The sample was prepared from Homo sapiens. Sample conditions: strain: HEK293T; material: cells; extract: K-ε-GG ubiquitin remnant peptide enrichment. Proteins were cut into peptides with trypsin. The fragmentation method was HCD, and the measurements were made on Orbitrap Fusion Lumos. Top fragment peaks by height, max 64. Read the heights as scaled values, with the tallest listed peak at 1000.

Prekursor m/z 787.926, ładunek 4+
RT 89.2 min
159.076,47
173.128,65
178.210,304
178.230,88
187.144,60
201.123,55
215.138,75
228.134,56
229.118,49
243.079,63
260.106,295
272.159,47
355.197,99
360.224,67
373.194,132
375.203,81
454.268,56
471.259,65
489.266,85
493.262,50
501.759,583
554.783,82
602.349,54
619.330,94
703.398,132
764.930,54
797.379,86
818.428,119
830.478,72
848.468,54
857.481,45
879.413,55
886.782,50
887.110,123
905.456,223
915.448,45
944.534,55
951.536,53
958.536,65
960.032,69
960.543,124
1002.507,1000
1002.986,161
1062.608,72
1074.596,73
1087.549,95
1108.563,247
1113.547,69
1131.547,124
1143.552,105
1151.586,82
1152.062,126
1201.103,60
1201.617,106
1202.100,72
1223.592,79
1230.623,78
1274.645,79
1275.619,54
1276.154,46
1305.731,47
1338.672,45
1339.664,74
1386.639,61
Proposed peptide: MQIFVKTLTGK(gg)TITLEVEPSDTIENVK
Assignment confidence: high
Also possible: n/a
Modified residues: a diglycine remnant of ubiquitin on K11 | Chemical formula: C139H234N34O46S | Calculated monoisotopic mass: 3147.6737 Da | Backbone bonds with an ion: 14 of 26 | Residues whose order the peaks leave open: M1-Q2, F4-V5, K6-T7, L8-T9, G10-E16, N25-K27
Ions assigned:
159.076,47 int TG
173.128,65 unassigned
178.210,304 unassigned
178.230,88 unassigned
187.144,60 int TL-CO
201.123,55 int EV-CO
215.138,75 int TL
228.134,56 unassigned
229.118,49 int EV
243.079,63 b2-NH3
260.106,295 b2
272.159,47 int LTG
355.197,99 unassigned
360.224,67 y3
373.194,132 b3
375.203,81 unassigned
454.268,56 unassigned
471.259,65 y4-H2O
489.266,85 y4
493.262,50 unassigned
501.759,583 y9++
554.783,82 unassigned
602.349,54 y5
619.330,94 b5
703.398,132 y6
764.930,54 unassigned
797.379,86 unassigned
818.428,119 y7
830.478,72 unassigned
848.468,54 b7
857.481,45 unassigned
879.413,55 unassigned
886.782,50 unassigned
887.110,123 unassigned
905.456,223 y8
915.448,45 unassigned
944.534,55 b8-NH3
951.536,53 b16-NH3++
958.536,65 unassigned
960.032,69 b16++
960.543,124 unassigned
1002.507,1000 y9
1002.986,161 unassigned
1062.608,72 b9
1074.596,73 unassigned
1087.549,95 unassigned
1108.563,247 unassigned
1113.547,69 y10-H2O
1131.547,124 y10
1143.552,105 unassigned
1151.586,82 unassigned
1152.062,126 unassigned
1201.103,60 unassigned
1201.617,106 unassigned
1202.100,72 unassigned
1223.592,79 unassigned
1230.623,78 y11
1274.645,79 unassigned
1275.619,54 unassigned
1276.154,46 unassigned
1305.731,47 unassigned
1338.672,45 unassigned
1339.664,74 unassigned
1386.639,61 unassigned